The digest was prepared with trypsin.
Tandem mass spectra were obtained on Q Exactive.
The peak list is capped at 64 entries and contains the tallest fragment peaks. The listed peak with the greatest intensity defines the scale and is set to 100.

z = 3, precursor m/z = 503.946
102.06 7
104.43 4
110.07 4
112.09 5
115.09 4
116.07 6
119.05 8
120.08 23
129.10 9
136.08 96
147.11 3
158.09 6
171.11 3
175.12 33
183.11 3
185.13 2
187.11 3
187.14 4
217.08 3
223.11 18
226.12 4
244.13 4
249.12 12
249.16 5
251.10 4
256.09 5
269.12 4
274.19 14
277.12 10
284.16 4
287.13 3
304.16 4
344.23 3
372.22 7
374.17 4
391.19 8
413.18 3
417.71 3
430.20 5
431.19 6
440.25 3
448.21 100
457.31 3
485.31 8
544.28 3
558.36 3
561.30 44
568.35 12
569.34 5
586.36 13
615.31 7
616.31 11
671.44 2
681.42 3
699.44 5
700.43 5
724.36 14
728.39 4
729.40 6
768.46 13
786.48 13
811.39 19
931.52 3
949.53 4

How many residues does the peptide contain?
Residue count: 14.

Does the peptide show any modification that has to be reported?
None to report.

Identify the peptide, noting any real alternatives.
KGSVLTLSYLGSER
Confidence: 99%

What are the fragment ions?
mz,ion
175.12,y1
304.16,y2
391.19,y3
448.21,y4
561.30,y5
724.36,y6
811.39,y7
372.22,b4
485.31,b5
586.36,b6
699.44,b7
786.48,b8
949.53,b9
158.09,y1-NH3
287.13,y2-NH3
374.17,y3-NH3
430.20,y4-H2O
431.19,y4-NH3
544.28,y5-NH3
568.35,b6-H2O
681.42,b7-H2O
768.46,b8-H2O
931.52,b9-H2O
344.23,a4
457.31,a5
558.36,a6
671.44,a7
171.11,internal LG
187.11,internal SV
217.08,internal SE
223.11,internal SY-CO
226.12,internal GSV-H2O
244.13,internal GSV
251.10,internal SY
102.06,imm. E
112.09,imm. R-NH3
136.08,imm. Y

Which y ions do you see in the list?
y1, y2, y3, y4, y5, y6 and y7.

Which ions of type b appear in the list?
b4, b5, b6, b7, b8 and b9.

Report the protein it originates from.
Enoyl-[acyl-carrier-protein] reductase [NADH] (fabI, A0ABR4RI26), residues 139 to 152.

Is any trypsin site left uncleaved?
missed=1; after K1.